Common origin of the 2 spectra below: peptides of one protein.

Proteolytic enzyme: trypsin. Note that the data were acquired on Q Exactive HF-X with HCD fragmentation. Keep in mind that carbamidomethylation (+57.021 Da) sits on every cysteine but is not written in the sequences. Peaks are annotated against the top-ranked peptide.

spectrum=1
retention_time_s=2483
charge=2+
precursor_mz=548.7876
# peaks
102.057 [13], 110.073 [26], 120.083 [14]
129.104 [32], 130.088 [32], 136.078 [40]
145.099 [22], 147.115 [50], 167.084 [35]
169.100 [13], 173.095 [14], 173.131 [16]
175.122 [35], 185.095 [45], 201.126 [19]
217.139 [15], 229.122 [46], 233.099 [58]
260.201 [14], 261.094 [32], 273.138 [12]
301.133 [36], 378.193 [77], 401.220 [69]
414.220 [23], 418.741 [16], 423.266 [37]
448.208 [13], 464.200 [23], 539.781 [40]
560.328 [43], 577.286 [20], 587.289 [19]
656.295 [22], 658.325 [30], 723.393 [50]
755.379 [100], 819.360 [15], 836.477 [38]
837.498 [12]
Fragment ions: 147.115 [y1] | 260.201 [y2] | 423.266 [y3] | 560.328 [y4] | 723.393 [y5] | 836.477 [y6] | 418.741 [y6++] | 261.094 [b2] | 129.104 [y1-H2O] | 130.088 [y1-NH3] | 656.295 [b5-H2O] | 819.360 [b6-H2O] | 102.057 [a1] | 233.099 [a2] | 539.781 [precursor-H2O++] | 273.138 [YH-CO internal] | 301.133 [YH internal] | 414.220 [LYH internal] | 464.200 [YHY internal] | 577.286 [LYHY internal] | 110.073 [immonium H] | 136.078 [immonium Y]
Interpretation: EMLYHYLK, confident, 99%
Probable co-eluting peptide: IDLPAADPER (2+, m/z 548.80): 175.122 [y1] | 229.122 [b2] | 401.220 [y3] | 587.289 [y5] | 658.325 [y6] | 755.379 [y7]

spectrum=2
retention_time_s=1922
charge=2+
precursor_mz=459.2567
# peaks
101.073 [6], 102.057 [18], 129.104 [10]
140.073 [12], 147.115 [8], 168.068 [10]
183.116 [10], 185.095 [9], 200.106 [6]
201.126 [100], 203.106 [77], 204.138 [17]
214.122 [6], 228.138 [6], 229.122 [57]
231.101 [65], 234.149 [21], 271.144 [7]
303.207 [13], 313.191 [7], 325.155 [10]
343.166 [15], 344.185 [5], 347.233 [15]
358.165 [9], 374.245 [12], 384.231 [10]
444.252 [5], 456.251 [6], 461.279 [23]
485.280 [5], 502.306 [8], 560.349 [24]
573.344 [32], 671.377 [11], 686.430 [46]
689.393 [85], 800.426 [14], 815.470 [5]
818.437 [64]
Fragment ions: 147.115 [y1] | 234.149 [y2] | 347.233 [y3] | 461.279 [y4] | 560.349 [y5] | 689.393 [y6] | 818.437 [y7] | 229.122 [b2] | 358.165 [b3] | 129.104 [y1-H2O] | 444.252 [y4-NH3] | 671.377 [y6-H2O] | 800.426 [y7-H2O] | 201.126 [a2] | 214.122 [VN internal] | 228.138 [NL internal] | 325.155 [EVN-H2O internal] | 343.166 [EVN internal] | 456.251 [EVNL internal] | 102.057 [immonium E]
Interpretation: VEEVNLSK, confident, 99%
Probable co-eluting peptide: TELAQAVGK (2+, m/z 458.77): 204.138 [y2] | 231.101 [b2] | 303.207 [y3] | 344.185 [b3] | 374.245 [y4] | 502.306 [y5] | 573.344 [y6] | 686.430 [y7] | 815.470 [y8]

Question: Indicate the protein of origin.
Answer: DNA gyrase subunit A (gyrA, A0A2X0Q2P5, Brochothrix thermosphacta).

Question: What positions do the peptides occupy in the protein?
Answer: VEEVNLSK (9-16), EMLYHYLK (349-356).

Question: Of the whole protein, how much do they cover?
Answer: The peptides include 16 of the 847 residues of the protein (2%).